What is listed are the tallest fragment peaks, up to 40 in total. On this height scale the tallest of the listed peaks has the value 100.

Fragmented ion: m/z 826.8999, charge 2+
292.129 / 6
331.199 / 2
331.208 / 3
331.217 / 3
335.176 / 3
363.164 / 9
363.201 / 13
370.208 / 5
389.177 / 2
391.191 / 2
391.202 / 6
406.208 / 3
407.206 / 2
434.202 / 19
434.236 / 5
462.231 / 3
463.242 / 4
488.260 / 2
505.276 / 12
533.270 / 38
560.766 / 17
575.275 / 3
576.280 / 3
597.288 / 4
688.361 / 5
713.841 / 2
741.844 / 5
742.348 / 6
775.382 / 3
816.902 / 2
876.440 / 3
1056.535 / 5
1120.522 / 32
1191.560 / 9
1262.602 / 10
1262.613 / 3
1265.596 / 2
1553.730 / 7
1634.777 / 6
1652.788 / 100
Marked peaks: y3 +GVR at 331.208, y5 +ED at 575.275, y6 +L at 688.361, y7 +S at 775.382, y8 +T at 876.440, y10 +PM(+15.99) at 1120.522, y10^2+ at 560.766, y11 +A at 1191.560, y12 +A at 1262.602, y14^2+ +GY at 741.844, y15 +A at 1553.730, b4 at 391.202, b5 +A at 462.231, b6 +A at 533.270, y10-CH4SO at 1056.535, a4 at 363.201, a5 at 434.236, a6 at 505.276, parent at 1652.788, internal AGY at 292.129, internal AGYA at 363.164, y14^2+ iso1 at 742.348
Leading candidate: VAGYAAPM(+15.99)TSLEDGVR
Confidence: 99%
Next best: none close
Formula: C70H113N19O25S
Mass error: -1.4 ppm
Organism: Akkermansia muciniphila
Measured neutral mass: 1651.785 Da
Stretches of unproven order: G3-Y4, P7-M8, E12-D13, G14-R16

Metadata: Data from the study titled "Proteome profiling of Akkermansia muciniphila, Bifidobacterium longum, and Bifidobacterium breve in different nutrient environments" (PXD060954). Sample source (organism): Akkermansia muciniphila ATCC BAA-835. Experimental condition: strain: ATCC BAA-835; treatment: monoculture; medium: BHI base medium; material: cell pellet; time: 24 h. Digestion of the proteins employed trypsin. The experiment used timsTOF Pro as its mass spectrometer.